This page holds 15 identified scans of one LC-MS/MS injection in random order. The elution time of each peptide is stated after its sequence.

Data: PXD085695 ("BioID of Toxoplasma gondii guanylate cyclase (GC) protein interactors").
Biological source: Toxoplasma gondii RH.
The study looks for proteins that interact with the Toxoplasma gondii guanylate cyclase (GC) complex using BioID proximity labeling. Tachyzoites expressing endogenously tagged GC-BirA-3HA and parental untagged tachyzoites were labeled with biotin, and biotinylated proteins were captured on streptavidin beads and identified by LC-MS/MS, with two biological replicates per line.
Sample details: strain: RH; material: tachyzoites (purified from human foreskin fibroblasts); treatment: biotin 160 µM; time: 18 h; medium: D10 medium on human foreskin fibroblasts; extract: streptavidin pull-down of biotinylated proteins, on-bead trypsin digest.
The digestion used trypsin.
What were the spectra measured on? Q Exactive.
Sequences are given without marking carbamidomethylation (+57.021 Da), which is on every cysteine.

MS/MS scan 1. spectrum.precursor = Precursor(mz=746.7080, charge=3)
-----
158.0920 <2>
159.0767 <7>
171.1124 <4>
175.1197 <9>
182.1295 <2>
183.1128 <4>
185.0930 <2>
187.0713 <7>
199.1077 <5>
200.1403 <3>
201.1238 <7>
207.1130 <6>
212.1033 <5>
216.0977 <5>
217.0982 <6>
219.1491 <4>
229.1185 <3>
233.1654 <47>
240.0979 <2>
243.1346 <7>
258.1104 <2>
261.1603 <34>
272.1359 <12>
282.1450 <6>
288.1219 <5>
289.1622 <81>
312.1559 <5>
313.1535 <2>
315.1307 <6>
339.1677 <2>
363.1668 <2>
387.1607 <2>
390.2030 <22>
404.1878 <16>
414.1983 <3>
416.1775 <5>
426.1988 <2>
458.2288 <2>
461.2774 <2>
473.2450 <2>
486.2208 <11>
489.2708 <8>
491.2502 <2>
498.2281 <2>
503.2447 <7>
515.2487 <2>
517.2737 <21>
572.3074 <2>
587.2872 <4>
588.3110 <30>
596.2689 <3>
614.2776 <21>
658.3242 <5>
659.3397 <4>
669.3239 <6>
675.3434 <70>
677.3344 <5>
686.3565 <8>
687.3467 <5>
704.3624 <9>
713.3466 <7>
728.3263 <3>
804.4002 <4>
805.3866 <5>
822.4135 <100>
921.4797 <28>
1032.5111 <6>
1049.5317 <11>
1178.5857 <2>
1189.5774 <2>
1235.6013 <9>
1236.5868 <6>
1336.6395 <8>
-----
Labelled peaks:
175.1197  y1
289.1622  y2
404.1878  y3
517.2737  y4
588.3110  y5
675.3434  y6
822.4135  y7
921.4797  y8
1049.5317  y9
1178.5857  y10
1235.6013  y11
1336.6395  y12
261.1603  b2
390.2030  b3
489.2708  b4
704.3624  b6
1189.5774  b11
158.0920  y1-NH3
272.1359  y2-NH3
387.1607  y3-NH3
804.4002  y7-H2O
805.3866  y7-NH3
1032.5111  y9-NH3
572.3074  b5-H2O
686.3565  b6-H2O
233.1654  a2
461.2774  a4
159.0767  int(TG)
171.1124  int(PT-CO)
183.1128  int(VT-H2O)
187.0713  int(GE)
199.1077  int(PT)
201.1238  int(VT)
212.1033  int(NP)
216.0977  int(TN)
229.1185  int(EV)
240.0979  int(EQ-H2O)
243.1346  int(LE)
258.1104  int(EQ)
288.1219  int(TGE)
313.1535  int(TNP)
315.1307  int(GEQ)
414.1983  int(TNPT)
416.1775  int(TGEQ)
486.2208  int(PTTGE)
614.2776  int(PTTGEQ)
Top candidate: FLEVTNPTTGEQVFSALDNR
Confidence: 99%
tR = 97.0 min

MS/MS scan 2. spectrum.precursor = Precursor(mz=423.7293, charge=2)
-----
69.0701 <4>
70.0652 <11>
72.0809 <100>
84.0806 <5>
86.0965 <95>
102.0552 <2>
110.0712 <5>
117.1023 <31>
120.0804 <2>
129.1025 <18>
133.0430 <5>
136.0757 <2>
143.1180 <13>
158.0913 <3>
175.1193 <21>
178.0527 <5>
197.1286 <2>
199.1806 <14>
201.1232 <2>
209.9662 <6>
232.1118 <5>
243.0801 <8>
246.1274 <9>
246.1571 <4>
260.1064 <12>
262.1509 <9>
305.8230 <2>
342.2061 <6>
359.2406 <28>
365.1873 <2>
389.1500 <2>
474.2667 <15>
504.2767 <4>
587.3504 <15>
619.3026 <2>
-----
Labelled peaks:
175.1193  y1
246.1571  y2
359.2406  y3
474.2667  y4
587.3504  y5
260.1064  b2
158.0913  y1-NH3
365.1873  y6-H2O++
232.1118  a2
389.1500  int(CLD)
72.0809  V immonium
86.0965  L/I immonium
133.0430  C(cam) immonium
Top candidate: VCLDLAR
Confidence: 99%
tR = 41.7 min

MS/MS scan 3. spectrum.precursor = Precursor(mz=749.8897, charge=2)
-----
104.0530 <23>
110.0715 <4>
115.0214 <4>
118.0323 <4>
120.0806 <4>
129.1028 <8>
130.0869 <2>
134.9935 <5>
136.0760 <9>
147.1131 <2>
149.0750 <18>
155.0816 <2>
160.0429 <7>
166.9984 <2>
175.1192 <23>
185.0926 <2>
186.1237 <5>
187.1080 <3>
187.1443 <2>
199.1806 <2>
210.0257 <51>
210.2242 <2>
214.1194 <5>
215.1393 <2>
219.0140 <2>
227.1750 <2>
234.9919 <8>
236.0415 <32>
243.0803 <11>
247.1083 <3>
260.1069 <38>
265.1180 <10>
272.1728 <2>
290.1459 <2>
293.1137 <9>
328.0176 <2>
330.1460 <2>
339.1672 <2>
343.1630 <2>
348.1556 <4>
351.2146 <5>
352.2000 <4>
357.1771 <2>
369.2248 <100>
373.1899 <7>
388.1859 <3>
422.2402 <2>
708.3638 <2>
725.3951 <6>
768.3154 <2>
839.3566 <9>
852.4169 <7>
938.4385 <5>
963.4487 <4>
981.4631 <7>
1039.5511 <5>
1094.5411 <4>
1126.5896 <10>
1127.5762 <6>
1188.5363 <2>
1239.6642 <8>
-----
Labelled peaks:
175.1192  y1
272.1728  y2
369.2248  y3
725.3951  y6
1039.5511  y9
1126.5896  y10
1239.6642  y11
260.1069  b2
373.1899  b3
351.2146  y3-H2O
352.2000  y3-NH3
708.3638  y6-NH3
243.0803  b2-NH3
186.1237  int(NV-CO)
214.1194  int(NV)
357.1771  int(QLD)
104.0530  M immonium
Top candidate: MQLSTNVQLDPPR
Confidence: 99%
tR = 63.1 min

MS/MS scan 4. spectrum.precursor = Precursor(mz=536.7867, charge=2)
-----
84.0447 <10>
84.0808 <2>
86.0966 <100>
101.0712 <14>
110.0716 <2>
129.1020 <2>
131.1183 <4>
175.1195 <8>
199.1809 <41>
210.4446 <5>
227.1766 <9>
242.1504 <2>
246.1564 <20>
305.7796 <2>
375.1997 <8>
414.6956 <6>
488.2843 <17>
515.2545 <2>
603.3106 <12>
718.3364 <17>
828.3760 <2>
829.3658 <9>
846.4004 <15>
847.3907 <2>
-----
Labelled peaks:
175.1195  y1
246.1564  y2
375.1997  y3
488.2843  y4
603.3106  y5
718.3364  y6
846.4004  y7
227.1766  b2
829.3658  y7-NH3
414.6956  y7-H2O++
199.1809  a2
242.1504  int(LQ)
84.0447  E-H2O immonium
86.0966  L/I immonium
101.0712  Q immonium
Top candidate: LLQDDLEAR
Confidence: 99%
tR = 45.0 min

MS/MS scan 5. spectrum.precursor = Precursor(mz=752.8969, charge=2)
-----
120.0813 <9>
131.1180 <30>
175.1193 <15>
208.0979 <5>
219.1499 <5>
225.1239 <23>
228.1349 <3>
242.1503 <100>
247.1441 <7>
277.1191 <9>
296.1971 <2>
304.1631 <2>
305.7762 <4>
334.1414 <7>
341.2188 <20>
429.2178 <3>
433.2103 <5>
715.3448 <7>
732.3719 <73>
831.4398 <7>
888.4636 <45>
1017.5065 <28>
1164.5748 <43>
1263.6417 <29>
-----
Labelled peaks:
175.1193  y1
304.1631  y2
732.3719  y6
831.4398  y7
888.4636  y8
1017.5065  y9
1164.5748  y10
1263.6417  y11
242.1503  b2
341.2188  b3
715.3448  y6-NH3
225.1239  b2-NH3
219.1499  int(VF-CO)
228.1349  int(QV)
247.1441  int(VF)
277.1191  int(FE)
334.1414  int(FEG)
429.2178  int(VPTM)
433.2103  int(VFEG)
120.0813  F immonium
Top candidate: LQVFEGVPTMVER
Confidence: 99%
tR = 81.9 min

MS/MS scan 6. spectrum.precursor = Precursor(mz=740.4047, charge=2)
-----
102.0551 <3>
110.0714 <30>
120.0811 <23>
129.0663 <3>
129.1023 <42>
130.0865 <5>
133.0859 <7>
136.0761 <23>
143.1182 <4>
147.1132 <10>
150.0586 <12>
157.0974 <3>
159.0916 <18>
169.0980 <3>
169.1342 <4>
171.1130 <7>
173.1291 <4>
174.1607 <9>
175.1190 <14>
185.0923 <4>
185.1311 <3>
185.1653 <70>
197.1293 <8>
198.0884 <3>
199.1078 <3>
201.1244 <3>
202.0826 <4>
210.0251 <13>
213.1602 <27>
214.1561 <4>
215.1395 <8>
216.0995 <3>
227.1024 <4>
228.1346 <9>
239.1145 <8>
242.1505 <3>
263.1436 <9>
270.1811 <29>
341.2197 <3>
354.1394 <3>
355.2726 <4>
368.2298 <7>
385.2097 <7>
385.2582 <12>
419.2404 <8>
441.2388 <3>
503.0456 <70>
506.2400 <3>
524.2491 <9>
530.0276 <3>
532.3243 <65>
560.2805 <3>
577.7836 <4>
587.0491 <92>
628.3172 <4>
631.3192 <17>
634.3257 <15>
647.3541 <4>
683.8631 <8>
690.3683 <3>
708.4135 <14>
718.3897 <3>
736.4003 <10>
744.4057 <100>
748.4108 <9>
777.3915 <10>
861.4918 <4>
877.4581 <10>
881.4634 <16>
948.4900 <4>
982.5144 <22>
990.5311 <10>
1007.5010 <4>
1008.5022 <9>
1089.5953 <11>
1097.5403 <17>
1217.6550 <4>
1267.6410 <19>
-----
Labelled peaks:
385.2582  y3
532.3243  y4
647.3541  y5
744.4057  y6
881.4634  y7
441.2388  y7++
982.5144  y8
1097.5403  y9
1267.6410  y11
634.3257  y11++
683.8631  y12++
213.1602  b2
270.1811  b3
736.4003  b7
948.4900  b9
368.2298  y3-NH3
718.3897  b7-H2O
185.1653  a2
129.1023  int(VG-CO)
143.1182  int(GL-CO)
157.0974  int(VG)
171.1130  int(GL)
239.1145  int(TH)
354.1394  int(DTH)
385.2097  int(VGLD)
110.0714  H immonium
120.0811  F immonium
Top candidate: LVGLDTHPDFPRL
Confidence: 99%
tR = 81.5 min

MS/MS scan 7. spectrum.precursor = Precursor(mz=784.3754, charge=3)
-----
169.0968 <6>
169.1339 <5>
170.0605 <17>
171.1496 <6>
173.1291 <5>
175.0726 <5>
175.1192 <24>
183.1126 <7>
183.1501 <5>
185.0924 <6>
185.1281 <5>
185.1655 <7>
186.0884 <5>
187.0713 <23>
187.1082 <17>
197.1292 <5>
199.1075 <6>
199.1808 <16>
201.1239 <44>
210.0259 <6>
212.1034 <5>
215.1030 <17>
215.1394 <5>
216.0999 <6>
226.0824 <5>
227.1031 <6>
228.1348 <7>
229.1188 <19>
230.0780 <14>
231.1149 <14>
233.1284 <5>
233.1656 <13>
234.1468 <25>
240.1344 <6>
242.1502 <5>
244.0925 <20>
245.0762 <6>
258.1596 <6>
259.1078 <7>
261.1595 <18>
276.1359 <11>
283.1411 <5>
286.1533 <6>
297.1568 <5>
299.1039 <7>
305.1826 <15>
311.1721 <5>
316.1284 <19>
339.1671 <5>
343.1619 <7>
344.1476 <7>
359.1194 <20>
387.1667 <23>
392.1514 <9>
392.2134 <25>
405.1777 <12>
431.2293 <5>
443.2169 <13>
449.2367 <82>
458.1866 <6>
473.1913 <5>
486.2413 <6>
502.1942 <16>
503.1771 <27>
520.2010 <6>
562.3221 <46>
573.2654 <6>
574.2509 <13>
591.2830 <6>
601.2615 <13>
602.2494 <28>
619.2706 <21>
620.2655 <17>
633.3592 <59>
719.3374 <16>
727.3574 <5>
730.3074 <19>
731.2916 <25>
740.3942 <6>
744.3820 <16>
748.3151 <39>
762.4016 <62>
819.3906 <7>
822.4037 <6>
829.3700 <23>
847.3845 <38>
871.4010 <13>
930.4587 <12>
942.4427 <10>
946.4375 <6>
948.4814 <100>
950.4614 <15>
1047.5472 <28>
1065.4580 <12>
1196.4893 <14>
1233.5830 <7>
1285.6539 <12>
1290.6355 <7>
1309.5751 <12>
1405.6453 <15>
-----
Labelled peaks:
234.1468  y2
305.1826  y3
392.2134  y4
449.2367  y5
562.3221  y6
633.3592  y7
762.4016  y8
948.4814  y9
1047.5472  y10
1290.6355  y13
1405.6453  y14
276.1359  b2
405.1777  b3
520.2010  b4
619.2706  b5
748.3151  b6
847.3845  b7
431.2293  y5-H2O
744.3820  y8-H2O
930.4587  y9-H2O
259.1078  b2-NH3
387.1667  b3-H2O
502.1942  b4-H2O
503.1771  b4-NH3
601.2615  b5-H2O
602.2494  b5-NH3
730.3074  b6-H2O
731.2916  b6-NH3
829.3700  b7-H2O
591.2830  a5
819.3906  a7
185.1281  int(AL)
187.0713  int(GE)
187.1082  int(DV-CO)
201.1239  int(VE-CO)
215.1030  int(DV)
216.0999  int(GSA)
226.0824  int(GGE-H2O)
229.1188  int(VE)
230.0780  int(DGG)
242.1502  int(ALG)
244.0925  int(GGE)
245.0762  int(ED)
258.1596  int(VW-CO)
286.1533  int(VW)
316.1284  int(WE)
343.1619  int(GGEV)
344.1476  int(EDV)
359.1194  int(DGGE)
443.2169  int(DVEV)
473.1913  int(EDVE)
Top candidate: QFEDVEVVDGGEVWEALGSASK
Confidence: 99%
tR = 106.9 min

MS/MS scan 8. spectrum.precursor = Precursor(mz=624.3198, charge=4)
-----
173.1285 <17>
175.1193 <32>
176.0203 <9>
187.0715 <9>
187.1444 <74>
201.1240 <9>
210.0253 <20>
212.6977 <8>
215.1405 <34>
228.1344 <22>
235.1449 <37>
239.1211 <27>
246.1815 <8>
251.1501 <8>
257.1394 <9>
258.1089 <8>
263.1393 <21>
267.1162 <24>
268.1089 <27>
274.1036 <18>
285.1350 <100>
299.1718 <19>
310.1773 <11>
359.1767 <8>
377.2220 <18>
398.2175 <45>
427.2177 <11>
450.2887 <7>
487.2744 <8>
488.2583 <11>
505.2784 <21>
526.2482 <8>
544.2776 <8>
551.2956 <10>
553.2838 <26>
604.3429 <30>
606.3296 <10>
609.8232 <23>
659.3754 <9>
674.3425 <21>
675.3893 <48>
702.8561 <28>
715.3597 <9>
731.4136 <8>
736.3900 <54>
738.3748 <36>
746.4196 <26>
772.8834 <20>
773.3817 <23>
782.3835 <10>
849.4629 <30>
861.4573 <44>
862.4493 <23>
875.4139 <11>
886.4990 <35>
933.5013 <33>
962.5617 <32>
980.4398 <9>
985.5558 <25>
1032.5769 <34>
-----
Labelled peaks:
246.1815  y2
377.2220  y3
505.2784  y4
604.3429  y5
675.3893  y6
746.4196  y7
861.4573  y8
875.4139  y17++
551.2956  b4
553.2838  b9++
609.8232  b10++
674.3425  b11++
702.8561  b12++
738.3748  b13++
488.2583  y4-NH3
544.2776  b9-H2O++
772.8834  b14-H2O++
773.3817  b14-NH3++
258.1089  int(EGA)
274.1036  int(SAD)
299.1718  int(AVQ)
359.1767  int(VQM)
Top candidate: HKREPPLCSLEGASADAAVQMVK
Confidence: 99%
tR = 71.3 min

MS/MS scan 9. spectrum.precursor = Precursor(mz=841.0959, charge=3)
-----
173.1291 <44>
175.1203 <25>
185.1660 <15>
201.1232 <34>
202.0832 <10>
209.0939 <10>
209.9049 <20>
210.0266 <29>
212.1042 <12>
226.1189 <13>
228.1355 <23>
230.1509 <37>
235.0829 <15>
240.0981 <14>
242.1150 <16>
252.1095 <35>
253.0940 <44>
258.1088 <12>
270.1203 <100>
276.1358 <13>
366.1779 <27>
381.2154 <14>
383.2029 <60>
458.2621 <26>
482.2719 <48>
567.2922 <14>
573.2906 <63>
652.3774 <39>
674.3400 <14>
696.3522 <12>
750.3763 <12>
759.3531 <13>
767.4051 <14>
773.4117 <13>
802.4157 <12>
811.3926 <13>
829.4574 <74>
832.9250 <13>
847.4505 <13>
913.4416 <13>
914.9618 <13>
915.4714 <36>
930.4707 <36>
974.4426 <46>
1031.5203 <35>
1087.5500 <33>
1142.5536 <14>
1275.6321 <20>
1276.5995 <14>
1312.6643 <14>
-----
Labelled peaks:
270.1203  y2
383.2029  y3
482.2719  y4
652.3774  y6
767.4051  y7
930.4707  y8
1031.5203  y9
201.1232  b2
458.2621  b4
573.2906  b5
773.4117  b7
252.1095  y2-H2O
253.0940  y2-NH3
366.1779  y3-NH3
750.3763  y7-NH3
913.4416  y8-NH3
1142.5536  y10-NH3
173.1291  a2
228.1355  int(LN)
230.1509  int(TK)
276.1358  int(FQ)
Top candidate: VTKEDSIKWFQQTYDGIVLNH
Confidence: 99%
tR = 94.4 min

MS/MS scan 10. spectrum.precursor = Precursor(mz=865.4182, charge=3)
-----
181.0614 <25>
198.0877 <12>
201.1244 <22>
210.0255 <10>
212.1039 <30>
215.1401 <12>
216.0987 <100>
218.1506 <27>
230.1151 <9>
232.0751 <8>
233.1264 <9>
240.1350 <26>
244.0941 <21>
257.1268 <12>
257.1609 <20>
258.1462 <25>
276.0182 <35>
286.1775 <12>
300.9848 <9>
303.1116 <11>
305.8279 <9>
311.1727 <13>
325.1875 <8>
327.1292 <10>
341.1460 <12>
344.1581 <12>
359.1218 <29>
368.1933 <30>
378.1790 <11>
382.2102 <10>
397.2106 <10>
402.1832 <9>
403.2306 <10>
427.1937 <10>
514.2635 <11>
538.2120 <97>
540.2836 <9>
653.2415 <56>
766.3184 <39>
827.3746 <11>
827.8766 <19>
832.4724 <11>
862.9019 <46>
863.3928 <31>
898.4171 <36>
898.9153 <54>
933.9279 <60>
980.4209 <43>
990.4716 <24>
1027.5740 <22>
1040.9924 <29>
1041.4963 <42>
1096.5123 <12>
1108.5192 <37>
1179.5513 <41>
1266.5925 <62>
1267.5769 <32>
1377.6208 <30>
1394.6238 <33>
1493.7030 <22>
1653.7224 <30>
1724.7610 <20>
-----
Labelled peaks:
218.1506  y2
378.1790  y3
538.2120  y4
653.2415  y5
327.1292  y5++
766.3184  y6
980.4209  y8
1108.5192  y9
1179.5513  y10
1266.5925  y11
1394.6238  y12
1493.7030  y13
1653.7224  y14
827.3746  y14++
1724.7610  y15
862.9019  y15++
898.4171  y16++
933.9279  y17++
990.4716  y18++
1040.9924  y19++
258.1462  b3
514.2635  b5
201.1244  y2-NH3
1377.6208  y12-NH3
1096.5123  y20-NH3++
240.1350  b3-H2O
368.1933  b4-H2O
198.0877  int(SQ-H2O)
212.1039  int(QT-H2O)
215.1401  int(TL)
216.0987  int(SQ)
230.1151  int(QT)
232.0751  int(AC)
257.1268  int(QQ)
286.1775  int(TLA)
303.1116  int(AAC)
344.1581  int(SQQ)
402.1832  int(AACV)
827.8766  y14++ iso1
898.9153  y16++ iso1
1041.4963  y19++ iso1
Top candidate: GLSQQTLAAACVQSAKDVLDCCAK
Confidence: 99%
tR = 77.8 min

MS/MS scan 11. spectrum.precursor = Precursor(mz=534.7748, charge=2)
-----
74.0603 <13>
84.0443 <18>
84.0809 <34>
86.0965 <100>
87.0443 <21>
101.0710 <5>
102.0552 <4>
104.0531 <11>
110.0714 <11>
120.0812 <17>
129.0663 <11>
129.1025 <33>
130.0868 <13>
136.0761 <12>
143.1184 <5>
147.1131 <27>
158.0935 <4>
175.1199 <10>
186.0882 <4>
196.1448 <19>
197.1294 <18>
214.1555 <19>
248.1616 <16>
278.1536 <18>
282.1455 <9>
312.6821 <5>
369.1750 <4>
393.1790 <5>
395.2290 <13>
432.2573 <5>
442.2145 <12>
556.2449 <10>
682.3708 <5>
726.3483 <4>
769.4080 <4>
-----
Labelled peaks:
147.1131  y1
278.1536  y2
393.1790  y3
556.2449  y4
726.3483  y6
129.1025  y1-H2O
130.0868  y1-NH3
101.0710  a1
214.1555  a2
74.0603  T immonium
84.0443  Q-NH3 immonium
84.0809  K-NH3 immonium
86.0965  L/I immonium
104.0531  M immonium
136.0761  Y immonium
Top candidate: QITGLYDMK
Confidence: 99%
tR = 52.6 min

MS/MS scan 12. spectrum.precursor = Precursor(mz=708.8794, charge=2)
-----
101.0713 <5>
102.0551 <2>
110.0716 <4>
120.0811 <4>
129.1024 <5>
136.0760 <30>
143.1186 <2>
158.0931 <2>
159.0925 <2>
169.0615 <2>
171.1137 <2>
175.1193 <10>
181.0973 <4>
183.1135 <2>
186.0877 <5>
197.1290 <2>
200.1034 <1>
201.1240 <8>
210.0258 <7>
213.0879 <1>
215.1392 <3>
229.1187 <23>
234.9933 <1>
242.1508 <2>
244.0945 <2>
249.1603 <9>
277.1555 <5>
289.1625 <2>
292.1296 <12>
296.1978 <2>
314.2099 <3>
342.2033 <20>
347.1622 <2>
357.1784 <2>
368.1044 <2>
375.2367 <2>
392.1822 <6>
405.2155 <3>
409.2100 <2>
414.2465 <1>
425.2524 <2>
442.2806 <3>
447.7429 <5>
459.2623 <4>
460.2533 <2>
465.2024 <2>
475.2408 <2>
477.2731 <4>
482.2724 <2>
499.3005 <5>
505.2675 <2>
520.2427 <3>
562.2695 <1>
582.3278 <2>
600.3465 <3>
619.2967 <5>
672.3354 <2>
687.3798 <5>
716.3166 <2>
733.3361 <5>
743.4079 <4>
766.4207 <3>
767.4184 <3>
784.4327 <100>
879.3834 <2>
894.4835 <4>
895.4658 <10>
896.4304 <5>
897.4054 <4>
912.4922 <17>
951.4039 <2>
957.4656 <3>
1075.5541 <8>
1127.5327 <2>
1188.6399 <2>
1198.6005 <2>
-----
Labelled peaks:
175.1193  y1
442.2806  y4
499.3005  y5
600.3465  y6
687.3798  y7
784.4327  y8
912.4922  y9
1075.5541  y10
1188.6399  y11
229.1187  b2
342.2033  b3
505.2675  b4
158.0931  y1-NH3
425.2524  y4-NH3
482.2724  y5-NH3
766.4207  y8-H2O
894.4835  y9-H2O
895.4658  y9-NH3
447.7429  y9-H2O++
957.4656  b9-H2O
201.1240  a2
314.2099  a3
477.2731  a4
143.1186  int(GI-CO)
171.1137  int(GI)
249.1603  int(LY-CO)
277.1555  int(LY)
292.1296  int(YQ)
392.1822  int(DLY)
405.2155  int(LYQ)
520.2427  int(DLYQ)
101.0713  Q immonium
136.0760  Y immonium
Top candidate: IDLYQPSTGPGIR
Confidence: 99%
tR = 61.9 min

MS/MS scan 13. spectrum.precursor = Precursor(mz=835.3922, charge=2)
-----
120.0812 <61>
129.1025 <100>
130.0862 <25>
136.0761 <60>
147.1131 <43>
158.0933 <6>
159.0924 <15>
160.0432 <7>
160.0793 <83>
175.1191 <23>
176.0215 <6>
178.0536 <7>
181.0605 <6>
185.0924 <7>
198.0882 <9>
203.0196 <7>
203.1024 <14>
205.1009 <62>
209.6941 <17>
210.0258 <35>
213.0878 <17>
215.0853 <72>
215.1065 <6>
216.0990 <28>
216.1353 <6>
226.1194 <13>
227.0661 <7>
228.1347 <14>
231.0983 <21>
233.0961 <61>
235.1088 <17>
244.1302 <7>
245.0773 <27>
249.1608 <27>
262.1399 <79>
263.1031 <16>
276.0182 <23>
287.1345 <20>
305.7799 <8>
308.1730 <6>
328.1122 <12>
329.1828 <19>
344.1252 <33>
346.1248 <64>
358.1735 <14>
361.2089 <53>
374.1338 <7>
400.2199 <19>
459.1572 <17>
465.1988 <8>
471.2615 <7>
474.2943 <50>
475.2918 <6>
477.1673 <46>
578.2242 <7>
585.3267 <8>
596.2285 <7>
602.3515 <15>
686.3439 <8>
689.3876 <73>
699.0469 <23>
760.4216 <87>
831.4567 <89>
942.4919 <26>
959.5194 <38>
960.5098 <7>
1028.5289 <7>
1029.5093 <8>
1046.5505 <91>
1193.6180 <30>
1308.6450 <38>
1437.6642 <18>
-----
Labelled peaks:
147.1131  y1
262.1399  y2
361.2089  y3
474.2943  y4
602.3515  y5
689.3876  y6
760.4216  y7
831.4567  y8
959.5194  y9
1046.5505  y10
1193.6180  y11
1308.6450  y12
233.0961  b2
477.1673  b4
129.1025  y1-H2O
130.0862  y1-NH3
244.1302  y2-H2O
585.3267  y5-NH3
942.4919  y9-NH3
471.2615  y9-H2O++
215.0853  b2-H2O
344.1252  b3-H2O
459.1572  b4-H2O
205.1009  a2
198.0882  int(SQ-H2O)
203.1024  int(TE-CO)
213.0878  int(TE-H2O)
216.0990  int(SQ)
227.0661  int(ED-H2O)
231.0983  int(TE)
235.1088  int(FS)
245.0773  int(ED)
263.1031  int(DF)
287.1345  int(SQA)
328.1122  int(TED-H2O)
329.1828  int(SQL)
346.1248  int(TED)
358.1735  int(SQAA)
400.2199  int(ASQL)
120.0812  F immonium
Top candidate: MTEDFSQAASQLVDK
Confidence: 99%
tR = 74.9 min

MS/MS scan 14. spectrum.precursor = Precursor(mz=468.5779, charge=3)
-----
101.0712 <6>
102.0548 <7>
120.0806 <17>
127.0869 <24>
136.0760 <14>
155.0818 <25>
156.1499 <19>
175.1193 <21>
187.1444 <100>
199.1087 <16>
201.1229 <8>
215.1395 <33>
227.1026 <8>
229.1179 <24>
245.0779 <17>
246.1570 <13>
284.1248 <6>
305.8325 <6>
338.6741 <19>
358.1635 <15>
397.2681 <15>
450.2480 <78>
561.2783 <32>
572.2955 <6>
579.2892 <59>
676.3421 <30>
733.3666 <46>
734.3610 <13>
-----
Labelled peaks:
175.1193  y1
246.1570  y2
450.2480  y4
579.2892  y5
676.3421  y6
338.6741  y6++
733.3666  y7
215.1395  b2
572.2955  b5
561.2783  y5-H2O
187.1444  a2
127.0869  int(GP-CO)
155.0818  int(GP)
199.1087  int(PE-CO)
201.1229  int(LD-CO)
227.1026  int(PE)
229.1179  int(LD)
245.0779  int(DE)
284.1248  int(GPE)
358.1635  int(LDE)
102.0548  E immonium
120.0806  F immonium
Top candidate: TLLDEVGPEGFAR
Confidence: 99%
tR = 80.6 min

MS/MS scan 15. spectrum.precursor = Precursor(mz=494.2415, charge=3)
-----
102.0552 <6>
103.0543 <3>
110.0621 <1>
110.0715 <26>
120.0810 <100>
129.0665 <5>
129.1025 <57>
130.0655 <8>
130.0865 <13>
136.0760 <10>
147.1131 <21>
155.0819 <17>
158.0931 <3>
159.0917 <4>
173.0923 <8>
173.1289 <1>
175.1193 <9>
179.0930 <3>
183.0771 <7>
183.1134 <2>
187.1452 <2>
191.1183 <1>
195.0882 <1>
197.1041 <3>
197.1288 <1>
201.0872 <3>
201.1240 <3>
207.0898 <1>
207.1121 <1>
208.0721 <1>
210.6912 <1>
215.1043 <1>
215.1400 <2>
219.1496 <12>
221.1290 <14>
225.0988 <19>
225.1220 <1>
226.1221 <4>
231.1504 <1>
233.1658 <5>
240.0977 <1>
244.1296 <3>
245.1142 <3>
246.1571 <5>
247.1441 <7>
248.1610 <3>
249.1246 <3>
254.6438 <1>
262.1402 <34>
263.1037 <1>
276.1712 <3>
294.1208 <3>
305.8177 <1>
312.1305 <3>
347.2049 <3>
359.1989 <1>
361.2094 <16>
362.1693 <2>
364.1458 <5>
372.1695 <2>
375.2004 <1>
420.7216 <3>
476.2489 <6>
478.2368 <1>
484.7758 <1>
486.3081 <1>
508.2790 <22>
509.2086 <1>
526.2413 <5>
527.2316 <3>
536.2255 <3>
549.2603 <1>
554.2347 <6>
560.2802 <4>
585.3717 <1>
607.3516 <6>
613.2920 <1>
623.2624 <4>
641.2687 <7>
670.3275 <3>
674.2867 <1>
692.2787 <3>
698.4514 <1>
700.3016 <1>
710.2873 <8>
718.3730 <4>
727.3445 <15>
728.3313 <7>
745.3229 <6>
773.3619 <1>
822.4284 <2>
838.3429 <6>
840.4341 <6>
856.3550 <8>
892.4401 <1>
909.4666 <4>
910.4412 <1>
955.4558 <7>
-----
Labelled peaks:
147.1131  y1
262.1402  y2
361.2094  y3
508.2790  y4
254.6438  y4++
607.3516  y5
822.4284  y7
909.4666  y8
201.0872  b2
129.1025  y1-H2O
130.0865  y1-NH3
244.1296  y2-H2O
245.1142  y2-NH3
718.3730  y6-NH3
359.1989  y6-H2O++
892.4401  y8-NH3
183.0771  b2-H2O
554.2347  b5-H2O
641.2687  b6-H2O
856.3550  b8-H2O
102.0552  a1
173.0923  a2
197.1041  int(SH-CO)
207.0898  int(SH-H2O)
215.1043  int(VD)
219.1496  int(VF-CO)
225.0988  int(SH)
247.1441  int(VF)
294.1208  int(SHS-H2O)
312.1305  int(SHS)
362.1693  int(FVD)
372.1695  int(FSH)
375.2004  int(QVF)
110.0715  H immonium
120.0810  F immonium
Top candidate: EAFSHSSQVFVDK
Confidence: 99%
tR = 37.9 min